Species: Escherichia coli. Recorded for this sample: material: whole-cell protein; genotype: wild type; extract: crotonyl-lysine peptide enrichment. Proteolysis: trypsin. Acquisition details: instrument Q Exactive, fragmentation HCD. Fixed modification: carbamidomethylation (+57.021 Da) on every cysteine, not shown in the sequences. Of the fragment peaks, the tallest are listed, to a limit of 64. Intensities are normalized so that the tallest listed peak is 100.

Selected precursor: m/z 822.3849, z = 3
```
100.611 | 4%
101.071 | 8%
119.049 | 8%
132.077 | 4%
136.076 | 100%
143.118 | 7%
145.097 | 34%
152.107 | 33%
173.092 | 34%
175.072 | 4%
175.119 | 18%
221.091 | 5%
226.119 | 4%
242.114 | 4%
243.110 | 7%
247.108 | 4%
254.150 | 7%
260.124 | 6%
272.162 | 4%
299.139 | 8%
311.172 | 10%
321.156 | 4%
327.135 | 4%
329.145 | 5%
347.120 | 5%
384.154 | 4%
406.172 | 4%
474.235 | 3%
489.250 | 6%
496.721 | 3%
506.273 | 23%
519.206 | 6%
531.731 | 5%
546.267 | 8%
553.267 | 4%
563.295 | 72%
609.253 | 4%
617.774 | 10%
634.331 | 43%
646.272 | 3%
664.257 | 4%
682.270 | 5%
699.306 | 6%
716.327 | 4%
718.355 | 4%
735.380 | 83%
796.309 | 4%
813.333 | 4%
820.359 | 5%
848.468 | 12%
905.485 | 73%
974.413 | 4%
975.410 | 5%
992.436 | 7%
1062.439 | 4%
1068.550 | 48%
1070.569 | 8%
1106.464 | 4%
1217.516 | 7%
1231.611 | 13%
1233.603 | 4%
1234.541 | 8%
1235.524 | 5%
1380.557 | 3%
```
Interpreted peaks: 175.119 is y1 +R; 506.273 is y4 +PAY; 563.295 is y5 +G; 634.331 is y6 +A; 735.380 is y7 +T; 848.468 is y8 +I; 905.485 is y9 +G; 1068.550 is y10 +Y; 1231.611 is y11 +Y; 173.092 is b2 +TA; 260.124 is b3 +S; 519.206 is b6 +SGD; 682.270 is b7 +Y; 796.309 is b8 +N; 992.436 is b9 +K(cr); 496.721 is b9++; 1234.541 is b11 +NQ; 617.774 is b11++; 699.306 is b12++ +Y; 321.156 is y2-NH3; 489.250 is y4-NH3; 546.267 is y5-NH3; 718.355 is y7-NH3; 242.114 is b3-H2O; 329.145 is b4-H2O; 664.257 is b7-H2O; 975.410 is b9-NH3; 1217.516 is b11-NH3; 609.253 is b11-NH3++; 145.097 is a2; 175.072 is int(SS); 221.091 is int(YG); 226.119 is int(AGP); 243.110 is int(NQ); 254.150 is int(GIT-H2O); 272.162 is int(GIT); 299.139 is int(YY-CO); 311.172 is int(NK(cr)); 327.135 is int(YY); 347.120 is int(SSGD); 384.154 is int(YYG); 406.172 is int(NQY); 474.235 is int(YNK(cr)); 101.071 is imm(Q); 136.076 is imm(Y)
Candidate: TASSGDYNK(cr)NQYYGITAGPAYR
How sure: very high
Modifications: crotonylation on K9 | Precursor error: +1.4 ppm | Share of listed intensity explained: 86% | Cleavages seen: 15 of 21 | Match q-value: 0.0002 | Observed mass: 2464.133 Da